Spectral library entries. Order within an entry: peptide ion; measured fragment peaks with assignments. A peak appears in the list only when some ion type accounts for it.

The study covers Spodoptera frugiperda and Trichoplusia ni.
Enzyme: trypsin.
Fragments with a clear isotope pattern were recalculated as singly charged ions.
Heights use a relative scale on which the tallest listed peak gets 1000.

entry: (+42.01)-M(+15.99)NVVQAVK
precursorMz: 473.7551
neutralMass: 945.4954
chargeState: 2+
peak_mz: [129.102, 147.113, 190.053, 246.181, 304.098, 317.219, 403.166, 441.758, 445.273, 544.344, 643.412, 757.454]
rel: [127, 396, 778, 97, 241, 103, 138, 82, 157, 1000, 114, 995]
annotation: ["y(1)-H2O", "y(1)", "b(1)", "y(2)", "b(2)", "y(3)", "b(3)", "parent-CH4SO^2", "y(4)", "y(5)", "y(6)", "y(7)"]
Certainty: almost certain